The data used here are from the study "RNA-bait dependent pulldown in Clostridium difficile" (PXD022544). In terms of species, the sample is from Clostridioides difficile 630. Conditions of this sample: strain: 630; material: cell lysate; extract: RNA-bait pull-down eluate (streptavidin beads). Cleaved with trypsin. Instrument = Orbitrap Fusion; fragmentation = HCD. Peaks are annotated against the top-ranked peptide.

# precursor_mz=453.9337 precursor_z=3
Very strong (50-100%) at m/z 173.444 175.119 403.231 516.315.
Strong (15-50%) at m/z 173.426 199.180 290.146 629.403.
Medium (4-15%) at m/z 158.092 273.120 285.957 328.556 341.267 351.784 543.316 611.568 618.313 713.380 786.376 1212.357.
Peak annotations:
y4	516.315
y3	403.231
y1	175.119
y5	629.403
y2	290.146
y2-17	273.120
b6	618.313
b7-18	713.380
y1-17	158.092
Assignment: TSKVDSLLIIDR (near certain)
Precursor mass error: +1.7 ppm
Matched intensity: 62%
Bond coverage: 6 of 11
Protein match: Quaternary amine transport ATP-binding protein (opuCA, Q18A90)
Location: 277-288
Precursor neutral mass: 1358.779 Da